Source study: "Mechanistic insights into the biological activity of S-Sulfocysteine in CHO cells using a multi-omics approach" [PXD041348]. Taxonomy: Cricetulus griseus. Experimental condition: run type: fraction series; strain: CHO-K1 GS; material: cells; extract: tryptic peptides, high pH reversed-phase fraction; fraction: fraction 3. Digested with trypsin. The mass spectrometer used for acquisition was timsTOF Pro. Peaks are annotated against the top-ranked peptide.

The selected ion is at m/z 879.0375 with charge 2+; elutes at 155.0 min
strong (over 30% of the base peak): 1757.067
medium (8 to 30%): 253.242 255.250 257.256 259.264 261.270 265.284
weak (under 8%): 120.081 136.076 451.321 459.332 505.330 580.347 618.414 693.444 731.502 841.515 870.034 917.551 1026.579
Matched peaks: {"451.321": "y1 +K[TMTpro]", "693.444": "y3 +LE", "1026.579": "y6 +GEF", "505.330": "b2 +[TMTpro]-SI", "618.414": "b3 +L", "731.502": "b4 +I", "917.551": "b6 +GE", "870.034": "prec-H2O++", "1757.067": "prec", "120.081": "Imm-F"}
Best candidate: [TMTpro]-SILIGEFLEK[TMTpro]
Confidence in the match: good, 90%
Competing matches: none found
Mods: a TMTpro tag on the N-terminus and a TMTpro tag on K10 | Calculated mass: 1756.0632 Da | Mass error: -1.5 ppm | Matched intensity: 43% | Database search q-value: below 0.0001 | Measured neutral mass: 1756.060 Da | Stretches of unproven order: S1-I2, G5-E6, L8-E9